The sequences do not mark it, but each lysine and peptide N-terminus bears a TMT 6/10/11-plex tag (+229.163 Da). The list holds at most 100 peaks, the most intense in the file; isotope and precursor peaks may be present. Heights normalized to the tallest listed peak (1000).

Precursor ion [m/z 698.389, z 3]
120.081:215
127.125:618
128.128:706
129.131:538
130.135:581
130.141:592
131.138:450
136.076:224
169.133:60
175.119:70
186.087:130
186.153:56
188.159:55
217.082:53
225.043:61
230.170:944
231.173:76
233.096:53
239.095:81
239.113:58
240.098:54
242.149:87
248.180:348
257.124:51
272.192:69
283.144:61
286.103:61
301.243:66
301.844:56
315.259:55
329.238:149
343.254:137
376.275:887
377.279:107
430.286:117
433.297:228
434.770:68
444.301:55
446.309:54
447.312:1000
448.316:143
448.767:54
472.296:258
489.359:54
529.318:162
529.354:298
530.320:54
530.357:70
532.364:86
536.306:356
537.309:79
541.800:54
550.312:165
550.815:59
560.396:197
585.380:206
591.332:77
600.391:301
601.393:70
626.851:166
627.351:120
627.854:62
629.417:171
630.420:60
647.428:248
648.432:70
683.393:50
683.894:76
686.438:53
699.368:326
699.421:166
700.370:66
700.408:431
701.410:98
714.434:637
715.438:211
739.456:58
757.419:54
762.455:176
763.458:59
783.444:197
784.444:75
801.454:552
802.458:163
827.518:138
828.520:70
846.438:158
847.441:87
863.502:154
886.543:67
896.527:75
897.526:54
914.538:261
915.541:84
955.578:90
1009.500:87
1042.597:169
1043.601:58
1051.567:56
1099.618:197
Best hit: IEIDTLQGMTDSLAK
Conf.: secure, 99%
Next best: none found
Cleavages seen: 14 of 14; Neutral mass: 2092.145 Da; Termini: one end was not made by the enzyme
Labelled peaks:
* 447.312 = y2
* 230.170 = whole tag
* 376.275 = y1
* 128.128 = reporter
* 127.125 = reporter
* 130.141 = reporter
* 130.135 = reporter
* 801.454 = b5
* 129.131 = reporter
* 131.138 = reporter
* 700.408 = b4
* 914.538 = b6
* 472.296 = b2
* 647.428 = y4
* 585.380 = b3
* 1099.618 = b8
* 783.444 = b5-H2O
* 560.396 = y3
* 762.455 = y5
* 629.417 = y4-H2O
* 1042.597 = b7
* 802.458 = b5+i
* 863.502 = y6
* 448.316 = y2+i
* 343.254 = b1
* 186.087 = internal QG
* 430.286 = y2-NH3
* 377.279 = y1+i
* 701.410 = b4+i
* 242.149 = internal LQ
* 915.541 = b6+i
* 231.173 = whole tag+i
* 896.527 = b6-H2O
* 784.444 = b5-H2O+i
* 648.432 = y4+i
* 272.192 = y3-NH3²⁺
* 886.543 = a6
* 630.420 = y4-H2O+i
* 763.458 = y5+i
* 1043.601 = b7+i
* 1051.567 = y8
* 444.301 = a2
* 315.259 = a1
* 897.526 = b6-H2O+i
* 217.082 = internal DT
* 233.096 = internal MT

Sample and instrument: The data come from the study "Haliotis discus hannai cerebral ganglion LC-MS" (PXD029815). The biological material was derived from Haliotis discus hannai. Recorded for this sample: run type: fraction series; material: cerebral ganglion; time of day: 00:00 (group D) and 12:00 (group L) mixed in TMT set. For digestion, trypsin was used. Tandem mass spectra were obtained on LTQ FT by means of HCD fragmentation.